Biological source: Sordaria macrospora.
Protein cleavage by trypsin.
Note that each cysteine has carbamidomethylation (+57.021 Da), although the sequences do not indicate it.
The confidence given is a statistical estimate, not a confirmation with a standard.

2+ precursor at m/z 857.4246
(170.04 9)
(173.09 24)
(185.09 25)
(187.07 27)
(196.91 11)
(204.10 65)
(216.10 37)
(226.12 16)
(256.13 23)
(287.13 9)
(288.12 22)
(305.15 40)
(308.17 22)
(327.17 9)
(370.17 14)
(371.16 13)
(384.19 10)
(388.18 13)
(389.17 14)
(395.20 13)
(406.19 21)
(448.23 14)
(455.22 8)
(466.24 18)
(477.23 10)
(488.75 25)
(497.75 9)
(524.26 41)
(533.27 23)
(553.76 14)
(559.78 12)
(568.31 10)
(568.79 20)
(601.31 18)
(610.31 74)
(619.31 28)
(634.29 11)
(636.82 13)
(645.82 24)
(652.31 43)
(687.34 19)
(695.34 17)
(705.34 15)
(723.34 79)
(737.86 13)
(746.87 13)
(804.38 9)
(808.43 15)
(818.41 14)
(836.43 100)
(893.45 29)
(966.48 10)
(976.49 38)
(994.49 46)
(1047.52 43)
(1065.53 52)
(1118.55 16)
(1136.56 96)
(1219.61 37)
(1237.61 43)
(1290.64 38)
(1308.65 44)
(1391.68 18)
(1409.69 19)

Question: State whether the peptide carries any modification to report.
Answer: No, none.

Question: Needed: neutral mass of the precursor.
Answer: 1712.835 Da, which is the difference m/z − 1.00728 multiplied by 2.

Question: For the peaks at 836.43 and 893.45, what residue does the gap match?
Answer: Taking the difference yields 57.02, in agreement with glycine (G), residue mass 57.02.

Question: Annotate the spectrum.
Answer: y(2) +NA at 204.10 | y(3) +T at 305.15 | y(4) +T at 406.19 | y(5) +A at 477.23 | b(3) +IGH at 308.17 | b(4) +S at 395.20 | b(5) +A at 466.24 | b(7) +GE at 652.31 | b(8) +A at 723.34 | b(9) +L at 836.43 | b(10) +G at 893.45 | b(11) +T at 994.49 | b(11) 2+ at 497.75 | b(12) +A at 1065.53 | b(12) 2+ at 533.27 | b(13) +A at 1136.56 | b(13) 2+ at 568.79 | b(14) +T at 1237.61 | b(14) 2+ at 619.31 | b(15) +A at 1308.65 | b(16) +T at 1409.69 | y(2)-NH3 at 187.07 | y(3)-H2O at 287.13 | y(3)-NH3 at 288.12 | y(4)-H2O at 388.18 | y(4)-NH3 at 389.17 | y(9)-NH3 at 804.38 | b(5)-H2O at 448.23 | b(7)-H2O at 634.29 | b(8)-H2O at 705.34 | b(9)-H2O at 818.41 | b(11)-H2O at 976.49 | b(11)-H2O 2+ at 488.75 | b(12)-H2O at 1047.52 | b(12)-H2O 2+ at 524.26 | b(13)-H2O at 1118.55 | b(13)-H2O 2+ at 559.78 | b(14)-H2O at 1219.61 | b(14)-H2O 2+ at 610.31 | b(15)-H2O at 1290.64 | b(15)-H2O 2+ at 645.82 | b(16)-H2O at 1391.68 | b(17)-H2O 2+ at 746.87 | a(8) at 695.34 | a(9) at 808.43 | internal-TA at 173.09 | internal-TN at 216.10

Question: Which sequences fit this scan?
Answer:
1) IGHSAGEALGTAATATTNA	firm, 99%

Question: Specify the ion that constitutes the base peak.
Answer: The peak at m/z 836.43 is the ion b(9), which here means the first 9 residues (IGHSAGEAL), charge 1+.